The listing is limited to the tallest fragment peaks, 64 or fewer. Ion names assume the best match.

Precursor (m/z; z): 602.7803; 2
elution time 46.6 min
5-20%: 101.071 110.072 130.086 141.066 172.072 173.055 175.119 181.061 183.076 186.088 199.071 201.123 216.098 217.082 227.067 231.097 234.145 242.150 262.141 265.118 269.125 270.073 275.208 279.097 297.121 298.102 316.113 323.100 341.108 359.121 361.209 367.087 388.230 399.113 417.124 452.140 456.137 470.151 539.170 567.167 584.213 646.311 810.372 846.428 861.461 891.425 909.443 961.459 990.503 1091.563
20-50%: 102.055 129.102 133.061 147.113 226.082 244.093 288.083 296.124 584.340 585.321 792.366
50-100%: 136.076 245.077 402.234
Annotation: 133.061 (y1); 296.124 (y2); 810.372 (b9); 909.443 (b10); 279.097 (y2-NH3); 141.066 (b2-H2O); 792.366 (b9-H2O); 891.425 (b10-H2O); 244.093 (int ADG); 110.072 (immonium H); 136.076 (immonium Y)
Peptide candidates:
1) TGHIAADGSVYN | doubtful, 35%
2) TGIHAADGSVYN | doubtful, 10%
3) DQDTVINEDR | doubtful, 5%
Precursor neutral mass: 1203.546 Da

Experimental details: The sample was digested using trypsin. Fragment ions were generated by HCD.